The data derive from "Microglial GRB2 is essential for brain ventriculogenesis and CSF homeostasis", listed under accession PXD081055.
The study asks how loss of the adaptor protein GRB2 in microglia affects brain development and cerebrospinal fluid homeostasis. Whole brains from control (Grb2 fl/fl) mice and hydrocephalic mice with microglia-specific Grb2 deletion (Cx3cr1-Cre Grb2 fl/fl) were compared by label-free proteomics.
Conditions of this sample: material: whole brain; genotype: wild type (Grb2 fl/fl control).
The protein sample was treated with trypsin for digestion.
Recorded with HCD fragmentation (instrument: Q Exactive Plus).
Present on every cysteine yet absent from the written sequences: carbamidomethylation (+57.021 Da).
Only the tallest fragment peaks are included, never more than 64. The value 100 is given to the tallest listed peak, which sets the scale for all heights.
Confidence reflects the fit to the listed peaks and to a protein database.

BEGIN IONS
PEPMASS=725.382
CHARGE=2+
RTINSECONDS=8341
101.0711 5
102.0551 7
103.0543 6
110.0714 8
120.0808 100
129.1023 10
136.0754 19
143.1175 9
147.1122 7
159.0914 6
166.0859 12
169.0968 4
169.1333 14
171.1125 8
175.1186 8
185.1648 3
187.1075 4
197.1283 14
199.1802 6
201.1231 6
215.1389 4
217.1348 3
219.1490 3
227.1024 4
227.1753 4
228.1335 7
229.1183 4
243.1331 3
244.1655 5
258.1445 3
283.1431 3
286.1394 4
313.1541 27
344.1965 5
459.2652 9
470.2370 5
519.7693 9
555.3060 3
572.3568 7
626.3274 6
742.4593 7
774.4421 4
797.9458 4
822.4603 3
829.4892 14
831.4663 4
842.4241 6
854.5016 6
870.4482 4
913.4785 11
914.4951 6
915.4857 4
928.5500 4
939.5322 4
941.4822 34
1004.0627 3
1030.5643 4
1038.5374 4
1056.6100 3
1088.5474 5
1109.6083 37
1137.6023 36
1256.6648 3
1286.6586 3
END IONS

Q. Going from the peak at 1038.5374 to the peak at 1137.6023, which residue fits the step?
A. A difference of 99.0649 is observed; it matches valine (V), residue mass 99.0684.

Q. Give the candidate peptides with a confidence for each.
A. VSEGPRPFAPVFF
Estimated probability: 0.99

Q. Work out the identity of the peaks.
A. y1+ 166.0859 | y2+ 313.1541 | b2+ 187.1075 | b6+ 626.3274 | b8+ 870.4482 | b9+ 941.4822 | b10+ 1038.5374 | b10++ 519.7693 | b11+ 1137.6023 | b2-H2O+ 169.0968 | a11+ 1109.6083 | internal PV-CO 169.1333 | internal PV 197.1283 | internal PVF 344.1965 | immonium E 102.0551 | immonium F 120.0808

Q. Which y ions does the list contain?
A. y1 and y2.